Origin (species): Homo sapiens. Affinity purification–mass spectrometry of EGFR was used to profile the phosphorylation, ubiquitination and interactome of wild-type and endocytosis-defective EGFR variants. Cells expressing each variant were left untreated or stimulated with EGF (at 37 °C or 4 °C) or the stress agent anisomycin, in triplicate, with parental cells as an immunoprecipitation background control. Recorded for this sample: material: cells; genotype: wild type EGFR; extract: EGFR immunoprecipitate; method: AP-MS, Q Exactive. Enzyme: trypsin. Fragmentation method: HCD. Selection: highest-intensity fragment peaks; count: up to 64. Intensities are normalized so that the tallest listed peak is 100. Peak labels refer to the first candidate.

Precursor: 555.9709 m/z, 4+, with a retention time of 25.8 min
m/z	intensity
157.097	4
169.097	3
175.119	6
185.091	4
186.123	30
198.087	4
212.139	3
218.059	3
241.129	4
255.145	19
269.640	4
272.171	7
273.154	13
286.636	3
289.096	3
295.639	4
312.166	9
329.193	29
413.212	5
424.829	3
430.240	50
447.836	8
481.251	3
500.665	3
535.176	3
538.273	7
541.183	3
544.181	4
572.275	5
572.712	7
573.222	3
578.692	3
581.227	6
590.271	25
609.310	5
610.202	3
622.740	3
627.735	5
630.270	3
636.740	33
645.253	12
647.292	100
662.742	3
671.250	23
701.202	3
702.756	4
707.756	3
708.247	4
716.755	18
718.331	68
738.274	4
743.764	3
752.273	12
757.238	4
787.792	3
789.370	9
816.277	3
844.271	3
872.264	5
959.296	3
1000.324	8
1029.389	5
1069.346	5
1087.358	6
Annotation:
ion	m/z
y1	175.119
y2	272.171
y3	329.193
y4	430.240
y5	590.271
y5²⁺	295.639
y6	647.292
y7	718.331
y8	789.370
b2	186.123
b3	273.154
b6²⁺	286.636
b9	1029.389
b10²⁺	572.712
b11²⁺	636.740
b11³⁺	424.829
b12²⁺	716.755
b13²⁺	752.273
b14²⁺	787.792
y3-NH3	312.166
y4-NH3	413.212
y6-NH3	630.270
b2-NH3	169.097
b3-H2O	255.145
b11-H2O²⁺	627.735
b12-H2O²⁺	707.756
b12-NH3²⁺	708.247
b13-NH3²⁺	743.764
internal SP-CO	157.097
internal SP	185.091
internal GC[Carbamidomethyl]	218.059
internal QC[Carbamidomethyl]	289.096
internal C[Carbamidomethyl]HN[Deamidated]Q	541.183
internal PSDC[Carbamidomethyl]C[Carbamidomethyl]H	757.238
Suggested sequence: GKSPSDC[Carbamidomethyl]C[Carbamidomethyl]HN[Deamidated]QC[Carbamidomethyl]AAGC[Carbamidomethyl]TGPR
P(correct): 90%
Runners-up: GKSPSDC[Carbamidomethyl]C[Carbamidomethyl]HNQ[Deamidated]C[Carbamidomethyl]AAGC[Carbamidomethyl]TGPR (10%)
Chemical formula: C83H133N31O33S4
Calculated monoisotopic mass: 2219.8565 Da
Error: -0.9 ppm
Observed mass: 2219.854 Da